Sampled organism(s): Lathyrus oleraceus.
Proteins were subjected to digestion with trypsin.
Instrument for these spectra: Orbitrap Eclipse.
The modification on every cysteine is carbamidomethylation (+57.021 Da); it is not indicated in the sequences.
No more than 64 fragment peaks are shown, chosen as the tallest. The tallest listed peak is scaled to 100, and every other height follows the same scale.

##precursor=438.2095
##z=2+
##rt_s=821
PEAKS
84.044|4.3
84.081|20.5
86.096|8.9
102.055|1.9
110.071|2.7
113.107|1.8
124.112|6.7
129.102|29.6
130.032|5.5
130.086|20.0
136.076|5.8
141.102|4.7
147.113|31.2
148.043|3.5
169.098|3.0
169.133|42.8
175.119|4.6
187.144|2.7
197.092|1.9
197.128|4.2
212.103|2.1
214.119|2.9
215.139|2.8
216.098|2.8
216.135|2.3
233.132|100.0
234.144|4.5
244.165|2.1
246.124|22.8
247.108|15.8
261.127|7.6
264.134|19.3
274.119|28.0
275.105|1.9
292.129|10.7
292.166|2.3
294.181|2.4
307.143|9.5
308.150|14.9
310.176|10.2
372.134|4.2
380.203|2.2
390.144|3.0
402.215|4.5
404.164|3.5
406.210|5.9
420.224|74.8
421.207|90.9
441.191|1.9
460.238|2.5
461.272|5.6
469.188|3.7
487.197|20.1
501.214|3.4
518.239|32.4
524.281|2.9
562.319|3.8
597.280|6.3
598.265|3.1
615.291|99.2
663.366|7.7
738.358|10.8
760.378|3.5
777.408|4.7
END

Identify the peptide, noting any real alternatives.
M(+15.99)LPPNCK (confidence 0.99)

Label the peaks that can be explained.
84.081 imm. K-NH3, 86.096 imm. L/I, 129.102 y1-H2O, 130.086 y1-NH3, 147.113 y1, 197.128 b2-CH4SO, 233.132 a2, 261.127 b2, 294.181 b3-CH4SO, 307.143 y2, 308.150 y5²⁺, 372.134 internal PNC, 404.164 y3-NH3, 406.210 prec-CH4SO²⁺, 469.188 internal PPNC, 501.214 y4-NH3, 518.239 y4, 598.265 y5-NH3, 615.291 y5

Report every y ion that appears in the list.
y1, y2, y4 and y5.

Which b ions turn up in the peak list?
b2.